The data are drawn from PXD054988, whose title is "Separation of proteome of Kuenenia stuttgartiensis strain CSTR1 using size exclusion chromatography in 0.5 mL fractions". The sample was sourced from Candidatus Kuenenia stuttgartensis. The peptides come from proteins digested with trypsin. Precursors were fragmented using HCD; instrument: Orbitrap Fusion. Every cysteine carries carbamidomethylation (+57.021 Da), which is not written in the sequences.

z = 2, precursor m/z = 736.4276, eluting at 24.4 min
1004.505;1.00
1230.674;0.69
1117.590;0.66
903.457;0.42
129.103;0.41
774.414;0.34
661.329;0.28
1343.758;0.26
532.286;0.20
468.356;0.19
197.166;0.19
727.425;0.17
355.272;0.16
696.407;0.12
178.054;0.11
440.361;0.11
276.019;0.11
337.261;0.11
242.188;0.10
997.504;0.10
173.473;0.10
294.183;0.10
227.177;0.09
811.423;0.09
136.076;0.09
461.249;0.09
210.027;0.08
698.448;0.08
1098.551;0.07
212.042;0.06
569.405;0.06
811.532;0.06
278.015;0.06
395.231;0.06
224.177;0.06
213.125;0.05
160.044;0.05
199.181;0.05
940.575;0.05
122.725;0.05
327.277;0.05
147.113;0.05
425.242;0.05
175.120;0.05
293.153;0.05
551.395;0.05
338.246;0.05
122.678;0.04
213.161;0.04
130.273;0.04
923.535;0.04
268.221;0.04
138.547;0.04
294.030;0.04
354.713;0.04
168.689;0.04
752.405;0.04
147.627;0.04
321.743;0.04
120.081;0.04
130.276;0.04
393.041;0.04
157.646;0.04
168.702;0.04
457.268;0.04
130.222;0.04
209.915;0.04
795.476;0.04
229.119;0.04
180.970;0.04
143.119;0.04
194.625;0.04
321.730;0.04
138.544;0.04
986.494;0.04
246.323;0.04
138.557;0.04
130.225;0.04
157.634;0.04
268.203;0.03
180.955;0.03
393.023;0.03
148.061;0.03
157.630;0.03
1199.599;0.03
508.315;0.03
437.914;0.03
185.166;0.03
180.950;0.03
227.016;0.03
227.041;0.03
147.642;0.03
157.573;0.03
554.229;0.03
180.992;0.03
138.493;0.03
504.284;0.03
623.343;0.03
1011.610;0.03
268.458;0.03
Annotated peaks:
y1: 175.120
int. LL-CO: 199.181
b2-H2O: 224.177
int. LL: 227.177
b2: 242.188
a3: 327.277
b3-H2O: 337.261
b3-NH3: 338.246
b3: 355.272
a4: 440.361
int. LLTE: 457.268
y4: 461.249
b4: 468.356
y5: 532.286
b5-H2O: 551.395
b5: 569.405
y6: 661.329
b6: 698.448
parent-H2O^2: 727.425
y7: 774.414
b7: 811.532
y8: 903.457
b8: 940.575
y9-H2O: 986.494
y9: 1004.505
b9: 1011.610
y10: 1117.590
y11: 1230.674
y12: 1343.758
First choice: KLLLTEIEAGQTR (0.99)
PTMs: none; Elemental formula: C64H114N18O21; Calculated mass: 1470.8406 Da; Error: +0.0 ppm; Cleavages seen: 10 of 12; Protein's organism: Kuenenia stuttgartiensis; Observed mass: 1470.841 Da; Order taken from the database: G10-T12